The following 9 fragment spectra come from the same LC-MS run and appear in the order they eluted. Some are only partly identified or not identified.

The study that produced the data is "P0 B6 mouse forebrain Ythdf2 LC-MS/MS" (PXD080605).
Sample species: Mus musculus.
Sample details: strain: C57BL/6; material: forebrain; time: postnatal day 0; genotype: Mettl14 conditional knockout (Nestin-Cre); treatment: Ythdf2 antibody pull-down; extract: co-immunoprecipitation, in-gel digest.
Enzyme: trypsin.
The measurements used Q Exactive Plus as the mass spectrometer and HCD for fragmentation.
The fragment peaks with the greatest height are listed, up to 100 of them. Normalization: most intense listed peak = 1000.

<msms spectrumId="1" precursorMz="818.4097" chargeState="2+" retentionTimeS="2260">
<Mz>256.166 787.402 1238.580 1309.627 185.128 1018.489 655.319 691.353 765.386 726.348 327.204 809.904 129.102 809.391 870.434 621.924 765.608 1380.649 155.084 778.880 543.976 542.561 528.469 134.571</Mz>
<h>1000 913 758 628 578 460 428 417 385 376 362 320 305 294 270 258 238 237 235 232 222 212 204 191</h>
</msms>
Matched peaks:
mz,ion
1238.580,y10
1309.627,y11 +A
655.319,y11^2+
1380.649,y12 +A
726.348,y13^2+ +A
185.128,b2 +AL
256.166,b3 +A
327.204,b4 +A
1018.489,b10
809.904,prec-NH3^2+
Candidate: ALAAAGYDVE[+57.0215]KNNSR (very low); alternatively ALAAAGYD[+57.0215]VEKNNSR (very low); alternatively ALAAAGYDVEK[+57.0215]NNSR (very low)

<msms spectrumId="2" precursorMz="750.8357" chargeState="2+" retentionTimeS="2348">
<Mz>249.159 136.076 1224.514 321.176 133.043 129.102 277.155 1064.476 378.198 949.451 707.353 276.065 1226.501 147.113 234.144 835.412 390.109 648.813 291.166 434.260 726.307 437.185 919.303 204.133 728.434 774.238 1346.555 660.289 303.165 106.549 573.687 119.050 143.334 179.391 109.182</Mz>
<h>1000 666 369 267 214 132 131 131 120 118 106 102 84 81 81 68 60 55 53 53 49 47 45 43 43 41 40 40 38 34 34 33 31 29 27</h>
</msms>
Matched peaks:
mz,ion
147.113,y1 +K
234.144,y2 +S
321.176,y3 +S
434.260,y4 +I
707.353,y6 +D[+57.0215]T
835.412,y7 +Q
949.451,y8 +N
1064.476,y9 +D
1224.514,y10 +C[+57.0215]
277.155,b2 +YI
437.185,b3 +C[+57.0215]
129.102,y1-H2O
303.165,y3-H2O
660.289,y11-H2O^2+
249.159,a2
276.065,internal C[+57.0215]D
390.109,internal C[+57.0215]DN
133.043,imm(C(cam))
136.076,imm(Y)
Candidate: YIC[+57.0215]DNQD[+57.0215]TISSK (moderate)

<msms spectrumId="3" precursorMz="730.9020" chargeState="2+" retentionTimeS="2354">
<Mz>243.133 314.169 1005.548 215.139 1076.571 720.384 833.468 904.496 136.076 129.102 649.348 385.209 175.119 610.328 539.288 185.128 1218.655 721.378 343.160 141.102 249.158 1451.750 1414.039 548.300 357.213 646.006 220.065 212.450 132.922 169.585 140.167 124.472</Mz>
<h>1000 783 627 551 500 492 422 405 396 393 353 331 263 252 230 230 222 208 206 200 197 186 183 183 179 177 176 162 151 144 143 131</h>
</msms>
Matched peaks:
mz,ion
548.300,y4
649.348,y5 +T
720.384,y6 +A
833.468,y7 +L
904.496,y8 +A
1005.548,y9 +T
1218.655,y12 +AAA
243.133,b2 +LE
314.169,b3 +A
385.209,b4 +A
129.102,y1-H2O
215.139,a2
357.213,a4
185.128,internal AL
343.160,internal EAAA
Candidate: LEAAATALATKSE[+57.0215]K (low); alternatively LEAAATALATK[+57.0215]SEK (very low)

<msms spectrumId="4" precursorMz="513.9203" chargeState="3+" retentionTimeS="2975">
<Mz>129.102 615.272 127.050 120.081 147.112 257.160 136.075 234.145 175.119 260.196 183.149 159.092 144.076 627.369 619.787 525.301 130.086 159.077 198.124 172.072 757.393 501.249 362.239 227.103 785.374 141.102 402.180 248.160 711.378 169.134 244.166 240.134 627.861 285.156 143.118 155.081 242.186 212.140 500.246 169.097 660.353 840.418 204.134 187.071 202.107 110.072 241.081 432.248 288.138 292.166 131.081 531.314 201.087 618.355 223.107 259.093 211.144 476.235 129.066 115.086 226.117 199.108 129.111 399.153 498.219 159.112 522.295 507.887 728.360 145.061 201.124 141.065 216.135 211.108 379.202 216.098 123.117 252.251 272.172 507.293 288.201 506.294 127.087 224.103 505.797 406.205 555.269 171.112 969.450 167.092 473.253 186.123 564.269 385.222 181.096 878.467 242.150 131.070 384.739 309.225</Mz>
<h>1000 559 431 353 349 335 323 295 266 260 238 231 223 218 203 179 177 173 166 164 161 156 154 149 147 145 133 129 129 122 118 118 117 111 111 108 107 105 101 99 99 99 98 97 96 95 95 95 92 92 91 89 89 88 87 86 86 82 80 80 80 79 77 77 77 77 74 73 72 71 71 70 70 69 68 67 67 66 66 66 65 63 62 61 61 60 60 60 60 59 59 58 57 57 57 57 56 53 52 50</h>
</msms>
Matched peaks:
mz,ion
147.112,y1 +K
234.145,y2 +S
362.239,y3 +K
525.301,y4 +Y
711.378,y5 +W
840.418,y6 +E
969.450,y7 +E
564.269,y9^2+ +SA
172.072,b1 +[+57.0215]-N
285.156,b2 +L
500.246,b4 +QS
129.102,y1-H2O
130.086,y1-NH3
216.135,y2-H2O
507.293,y4-H2O
476.235,y7-H2O^2+
555.269,y9-H2O^2+
619.787,y10-NH3^2+
144.076,a1
257.160,a2
385.222,a3
136.075,imm(Y)
159.092,imm(W)
Candidate: [+57.0215]-NLQSAEEWYKSK (high)
Explained intensity: 35%
Protein's organism: Mus musculus
Order not fixed by the main ion series: none

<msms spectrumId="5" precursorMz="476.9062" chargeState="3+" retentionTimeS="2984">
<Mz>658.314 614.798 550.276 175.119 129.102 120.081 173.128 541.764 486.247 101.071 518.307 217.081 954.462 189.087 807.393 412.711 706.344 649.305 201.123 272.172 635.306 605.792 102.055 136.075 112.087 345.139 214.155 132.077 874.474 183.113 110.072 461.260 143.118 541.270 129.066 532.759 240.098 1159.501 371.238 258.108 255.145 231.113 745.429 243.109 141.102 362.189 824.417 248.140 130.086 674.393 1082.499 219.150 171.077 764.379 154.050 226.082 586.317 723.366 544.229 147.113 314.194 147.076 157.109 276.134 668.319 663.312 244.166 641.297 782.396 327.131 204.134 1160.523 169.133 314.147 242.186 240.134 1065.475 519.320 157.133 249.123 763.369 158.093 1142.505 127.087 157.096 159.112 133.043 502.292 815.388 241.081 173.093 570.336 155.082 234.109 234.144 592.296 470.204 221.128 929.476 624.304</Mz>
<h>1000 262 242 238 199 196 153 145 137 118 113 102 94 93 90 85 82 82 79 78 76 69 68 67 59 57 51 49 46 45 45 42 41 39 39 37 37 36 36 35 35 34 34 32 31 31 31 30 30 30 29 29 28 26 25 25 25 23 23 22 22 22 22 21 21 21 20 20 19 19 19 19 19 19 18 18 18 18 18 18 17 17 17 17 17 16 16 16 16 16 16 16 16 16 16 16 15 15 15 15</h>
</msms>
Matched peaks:
mz,ion
175.119,y1 +R
824.417,y6
412.711,y6^2+
486.247,y7^2+ +F
550.276,y8^2+ +Q
614.798,y9^2+ +E
658.314,y10^2+ +S
201.123,b2 +IS
763.369,b7
157.109,y1-H2O
158.093,y1-NH3
314.194,y2-NH3
461.260,y3-NH3
807.393,y6-NH3
954.462,y7-NH3
541.270,y8-H2O^2+
541.764,y8-NH3^2+
605.792,y9-H2O^2+
649.305,y10-H2O^2+
183.113,b2-H2O
173.128,a2
189.087,internal SE-CO
217.081,internal SE
240.098,internal EQ-H2O
248.140,internal QF-CO
258.108,internal EQ
276.134,internal QF
327.131,internal SEQ-H2O
345.139,internal SEQ
101.071,imm(Q)
102.055,imm(E)
112.087,imm(R-NH3)
120.081,imm(F)
Candidate: ISEQFSAM[+57.0215]FRR (moderate)

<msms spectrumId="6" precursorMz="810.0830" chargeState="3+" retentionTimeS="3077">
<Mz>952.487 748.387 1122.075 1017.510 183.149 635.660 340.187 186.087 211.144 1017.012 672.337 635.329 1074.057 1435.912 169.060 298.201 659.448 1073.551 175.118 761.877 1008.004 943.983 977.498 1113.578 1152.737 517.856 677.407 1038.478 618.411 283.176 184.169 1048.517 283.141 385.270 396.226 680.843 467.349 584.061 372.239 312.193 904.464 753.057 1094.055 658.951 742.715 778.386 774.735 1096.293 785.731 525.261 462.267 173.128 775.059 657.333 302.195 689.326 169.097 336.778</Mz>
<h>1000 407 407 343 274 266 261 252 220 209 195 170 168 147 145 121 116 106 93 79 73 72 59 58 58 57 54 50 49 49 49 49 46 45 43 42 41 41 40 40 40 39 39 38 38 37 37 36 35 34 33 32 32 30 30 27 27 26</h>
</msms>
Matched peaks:
mz,ion
175.118,y1 +R
462.267,y4 +LSS
761.877,y13^2+
952.487,y16^2+ +PK[+57.0215]V
1017.012,y17^2+ +E
1073.551,y18^2+ +L
1122.075,y19^2+ +P
748.387,y19^3+
186.087,b2 +GQ
283.141,b3 +P
396.226,b4 +L
525.261,b5 +E
943.983,y16-NH3^2+
1008.004,y17-H2O^2+
1113.578,y19-NH3^2+
169.060,b2-NH3
183.149,internal PL-CO
211.144,internal PL
283.176,internal PK[+57.0215]
340.187,internal PLE
1017.510,y17^2+ isotope
1074.057,y18^2+ isotope
Candidate: GQPLEPK[+57.0215]VYTMGPPREELSSR (very low); alternatively GQPLEPKVYTM[+57.0215]GPPREELSSR (very low); alternatively GQPLEPKVYTMGPPRE[+57.0215]ELSSR (very low); alternatively GQPLEPKVYTMGPPREE[+57.0215]LSSR (very low)

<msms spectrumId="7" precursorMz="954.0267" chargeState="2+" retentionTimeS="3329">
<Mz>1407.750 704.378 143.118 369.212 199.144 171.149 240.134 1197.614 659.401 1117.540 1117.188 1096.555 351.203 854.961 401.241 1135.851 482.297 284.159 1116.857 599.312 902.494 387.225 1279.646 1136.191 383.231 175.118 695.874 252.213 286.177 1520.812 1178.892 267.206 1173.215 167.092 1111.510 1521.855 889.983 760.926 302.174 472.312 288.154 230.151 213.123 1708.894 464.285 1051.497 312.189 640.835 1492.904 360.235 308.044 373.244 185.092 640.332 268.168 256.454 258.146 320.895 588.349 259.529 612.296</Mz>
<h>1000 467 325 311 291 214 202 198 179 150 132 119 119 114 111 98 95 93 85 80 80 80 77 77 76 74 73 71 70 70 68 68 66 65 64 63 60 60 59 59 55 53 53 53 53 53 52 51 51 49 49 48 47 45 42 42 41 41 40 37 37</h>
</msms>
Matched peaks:
mz,ion
360.235,y3 +RGK
659.401,y5 +WL
902.494,y7 +QD
1096.555,y8 +H[+57.0215]
1197.614,y9 +T
599.312,y9^2+
1407.750,y11 +PI
704.378,y11^2+
1520.812,y12 +L
760.926,y12^2+
1708.894,y14 +ST
854.961,y14^2+
199.144,b2 +VV
286.177,b3 +S
387.225,b4 +T
695.874,y11-NH3^2+
268.168,b3-H2O
369.212,b4-H2O
482.297,b5-H2O
171.149,a2
284.159,internal STL-H2O
288.154,internal VST
302.174,internal STL
401.241,internal VSTL
Candidate: VVSTLPITH[+57.0215]QDWLRGK (moderate)

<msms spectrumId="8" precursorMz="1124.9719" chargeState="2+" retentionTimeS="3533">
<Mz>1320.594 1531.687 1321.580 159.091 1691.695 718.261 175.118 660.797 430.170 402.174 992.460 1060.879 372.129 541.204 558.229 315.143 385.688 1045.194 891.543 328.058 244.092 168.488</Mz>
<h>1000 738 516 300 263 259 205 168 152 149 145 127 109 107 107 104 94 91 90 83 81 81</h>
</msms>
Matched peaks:
mz,ion
175.118,y1 +R
992.460,y8
1320.594,y11 +PGC[+71.0371]
660.797,y11^2+
1531.687,y13 +PN
1691.695,y14 +C[+57.0215]
244.092,b3 +AGD
430.170,b4 +W
558.229,b5 +Q
718.261,b6 +C[+57.0215]
541.204,b5-NH3
402.174,a4
315.143,internal WQ
159.091,imm(W)
Candidate: AGDWQC[+57.0215]PNPGC[+71.0371]GNQNFAWR (low)

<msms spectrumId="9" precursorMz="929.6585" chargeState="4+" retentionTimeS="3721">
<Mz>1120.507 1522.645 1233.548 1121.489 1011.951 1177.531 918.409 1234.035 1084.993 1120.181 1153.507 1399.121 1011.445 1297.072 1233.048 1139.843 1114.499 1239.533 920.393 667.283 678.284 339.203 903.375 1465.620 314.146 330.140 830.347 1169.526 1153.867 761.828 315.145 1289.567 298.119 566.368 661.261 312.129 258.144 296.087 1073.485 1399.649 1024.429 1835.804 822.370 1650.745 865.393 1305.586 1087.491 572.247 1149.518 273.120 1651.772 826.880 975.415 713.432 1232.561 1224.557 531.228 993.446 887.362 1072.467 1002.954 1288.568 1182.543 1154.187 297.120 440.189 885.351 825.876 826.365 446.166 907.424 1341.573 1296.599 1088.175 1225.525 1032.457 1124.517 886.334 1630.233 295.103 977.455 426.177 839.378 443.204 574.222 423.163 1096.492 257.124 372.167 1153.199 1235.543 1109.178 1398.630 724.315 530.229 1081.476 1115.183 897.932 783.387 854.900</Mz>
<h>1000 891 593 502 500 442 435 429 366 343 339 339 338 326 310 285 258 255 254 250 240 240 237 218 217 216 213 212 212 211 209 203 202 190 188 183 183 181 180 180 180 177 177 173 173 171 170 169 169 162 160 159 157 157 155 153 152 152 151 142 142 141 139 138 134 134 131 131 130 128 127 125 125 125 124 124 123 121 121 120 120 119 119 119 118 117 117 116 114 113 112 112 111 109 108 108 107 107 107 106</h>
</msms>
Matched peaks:
mz,ion
530.229,y4
667.283,y5 +H
830.347,y6 +Y
1024.429,y7 +H[+57.0215]
1239.533,y9 +SQ
1522.645,y11 +PW
761.828,y11^2+
1650.745,y12 +K
825.876,y12^2+
1835.804,y14 +GQ
918.409,y14^2+
1011.445,y15^2+ +W
1084.993,y16^2+ +F
1177.531,y18^2+ +GQ
1305.586,y20^2+ +QQ
1398.630,y21^2+ +W
330.140,b3 +NQS
678.284,b6 +QGY
920.393,b8 +NQ
1002.954,y15-NH3^2+
1232.561,y19-H2O^2+
1233.048,y19-NH3^2+
1296.599,y20-H2O^2+
1297.072,y20-NH3^2+
312.129,b3-H2O
440.189,b4-H2O
661.261,b6-NH3
273.120,internal SQG
314.146,internal QQG
372.167,internal WGQ
443.204,internal QWQ
1011.951,y15^2+ isotope
1233.548,y19-NH3^2+ isotope
1399.121,y21^2+ isotope
Candidate: NQSQGYNQWQQGQFWGQKPWSQH[+57.0215]YHQGYY (moderate); alternatively NQSQGYNQWQQGQFWGQKPWSQHYH[+57.0215]QGYY (very low)